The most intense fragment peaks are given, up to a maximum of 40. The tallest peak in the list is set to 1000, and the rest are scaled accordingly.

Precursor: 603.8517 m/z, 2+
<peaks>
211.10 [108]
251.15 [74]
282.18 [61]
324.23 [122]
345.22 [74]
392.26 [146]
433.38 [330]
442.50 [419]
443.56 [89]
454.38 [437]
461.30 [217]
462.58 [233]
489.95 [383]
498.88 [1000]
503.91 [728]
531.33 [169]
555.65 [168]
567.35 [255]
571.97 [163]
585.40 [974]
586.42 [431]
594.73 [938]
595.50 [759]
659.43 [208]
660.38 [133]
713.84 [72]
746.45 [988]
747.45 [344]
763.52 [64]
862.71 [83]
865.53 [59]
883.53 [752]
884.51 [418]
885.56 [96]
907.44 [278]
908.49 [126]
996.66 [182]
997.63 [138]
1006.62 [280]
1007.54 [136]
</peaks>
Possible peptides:
- PLLHSQSVGLR: 0.99
Precursor error: +0.7 ppm; Matched intensity: 50%; Bonds covered: 8 of 10; Protein: Protein TANC2 (TANC2, Q9HCD6); Protein positions: 1771-1781; Protein's organism: Homo sapiens; Neutral mass: 1205.689 Da; Order taken from the database: G9-R11
Peak annotations: 498.88 = y9++, 746.45 = y7, 594.73 = p-H2O++, 883.53 = y8, 442.50 = y8++, 884.51 = y8 iso1, 747.45 = y7 iso1, 461.30 = b4, 659.43 = y6, 996.66 = y9, 531.33 = y5, 555.65 = y10++, 997.63 = y9 iso1, 324.23 = b3, 211.10 = b2, 345.22 = y3, 763.52 = b7, 865.53 = y8-H2O

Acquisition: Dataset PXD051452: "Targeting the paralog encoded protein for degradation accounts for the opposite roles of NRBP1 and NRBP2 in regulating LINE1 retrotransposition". The material is from Homo sapiens. Sample conditions: strain: MCF-7; material: cells; extract: immunoprecipitate, in-gel trypsin digest. The protease here was trypsin. The fragment scans are low resolution (about ±0.5 m/z).